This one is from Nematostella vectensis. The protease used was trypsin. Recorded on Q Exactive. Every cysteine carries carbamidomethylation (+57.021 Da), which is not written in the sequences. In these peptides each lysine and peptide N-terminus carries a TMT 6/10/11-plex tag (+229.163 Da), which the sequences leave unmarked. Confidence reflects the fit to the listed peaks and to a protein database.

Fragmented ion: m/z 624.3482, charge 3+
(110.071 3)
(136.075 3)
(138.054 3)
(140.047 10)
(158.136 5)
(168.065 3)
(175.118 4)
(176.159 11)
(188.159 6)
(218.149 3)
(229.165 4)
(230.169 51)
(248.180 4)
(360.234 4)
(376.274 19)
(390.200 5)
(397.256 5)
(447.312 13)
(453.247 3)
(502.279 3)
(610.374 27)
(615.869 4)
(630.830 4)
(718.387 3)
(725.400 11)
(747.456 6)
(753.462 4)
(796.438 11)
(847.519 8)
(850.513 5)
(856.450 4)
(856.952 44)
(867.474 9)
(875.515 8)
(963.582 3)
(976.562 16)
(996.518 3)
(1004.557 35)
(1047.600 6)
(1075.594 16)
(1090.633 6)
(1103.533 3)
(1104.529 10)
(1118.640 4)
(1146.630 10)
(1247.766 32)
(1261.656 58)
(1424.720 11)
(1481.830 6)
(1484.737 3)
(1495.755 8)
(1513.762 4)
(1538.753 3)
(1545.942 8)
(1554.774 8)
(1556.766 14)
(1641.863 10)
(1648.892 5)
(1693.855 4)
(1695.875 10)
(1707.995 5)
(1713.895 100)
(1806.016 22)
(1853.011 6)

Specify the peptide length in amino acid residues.
Number of residues: 10.

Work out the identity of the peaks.
376.274 y1, 447.312 y2, 610.374 y3, 725.400 y4, 796.438 y5, 867.474 y6, 996.518 y7, 1481.830 y9, 390.200 b1, 747.456 b2, 875.515 b3, 1004.557 b4, 1075.594 b5, 1146.630 b6, 1261.656 b7, 1424.720 b8, 1495.755 b9, 847.519 a3, 976.562 a4, 1047.600 a5, 1118.640 a6, 136.075 imm. Y, 230.169 cleaved tag

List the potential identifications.
  CKQEAADYAK, probability 0.99

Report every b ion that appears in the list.
b1, b2, b3, b4, b5, b6, b7, b8 and b9.

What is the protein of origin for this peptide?
40S ribosomal protein S6 (NEMVEDRAFT_v1g245093, A7SGC3), residues 203 to 212.

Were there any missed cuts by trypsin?
After K2; 1 in total.

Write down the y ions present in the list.
y1, y2, y3, y4, y5, y6, y7 and y9.